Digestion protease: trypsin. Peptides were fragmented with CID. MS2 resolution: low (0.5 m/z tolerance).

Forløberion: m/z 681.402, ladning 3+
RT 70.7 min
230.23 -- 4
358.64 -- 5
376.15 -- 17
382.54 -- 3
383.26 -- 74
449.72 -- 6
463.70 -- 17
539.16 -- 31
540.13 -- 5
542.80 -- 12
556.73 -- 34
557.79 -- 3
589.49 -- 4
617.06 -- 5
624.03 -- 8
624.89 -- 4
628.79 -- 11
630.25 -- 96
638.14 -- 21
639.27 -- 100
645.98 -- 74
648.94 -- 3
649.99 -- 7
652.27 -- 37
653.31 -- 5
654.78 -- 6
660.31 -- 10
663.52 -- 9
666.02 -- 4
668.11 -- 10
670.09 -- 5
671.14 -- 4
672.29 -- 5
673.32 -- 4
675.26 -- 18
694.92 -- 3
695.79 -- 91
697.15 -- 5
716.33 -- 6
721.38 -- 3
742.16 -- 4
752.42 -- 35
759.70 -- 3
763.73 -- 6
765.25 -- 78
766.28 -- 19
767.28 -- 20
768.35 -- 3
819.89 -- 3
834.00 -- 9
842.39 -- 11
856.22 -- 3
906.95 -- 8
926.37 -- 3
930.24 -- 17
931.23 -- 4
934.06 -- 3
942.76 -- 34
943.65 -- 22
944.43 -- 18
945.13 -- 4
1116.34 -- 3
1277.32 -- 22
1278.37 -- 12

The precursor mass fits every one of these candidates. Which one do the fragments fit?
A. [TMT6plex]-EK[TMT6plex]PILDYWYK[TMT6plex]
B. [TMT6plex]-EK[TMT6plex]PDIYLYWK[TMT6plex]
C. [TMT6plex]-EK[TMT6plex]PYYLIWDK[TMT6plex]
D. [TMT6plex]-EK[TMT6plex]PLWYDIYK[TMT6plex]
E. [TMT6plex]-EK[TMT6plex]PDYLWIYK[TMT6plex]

D, that is, [TMT6plex]-EK[TMT6plex]PLWYDIYK[TMT6plex].

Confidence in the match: near certain, 99%
Ion assignments:
m/z 358.64: b2(2+)
m/z 376.15: y1
m/z 463.70: b4(2+)
m/z 539.16: y2
m/z 540.13: y2 isotope
m/z 556.73: b5(2+)
m/z 638.14: b6(2+)
m/z 652.27: y3
m/z 653.31: y3 isotope
m/z 654.78: y8-18(2+)
m/z 663.52: y8(2+)
m/z 675.26: precursor-18(3+)
m/z 695.79: b7(2+)
m/z 716.33: b2
m/z 752.42: b8(2+)
m/z 767.28: y4
m/z 768.35: y4 isotope
m/z 834.00: b9(2+)
m/z 842.39: y9(2+)
m/z 926.37: b4
m/z 930.24: y5
m/z 931.23: y5 isotope
m/z 1116.34: y6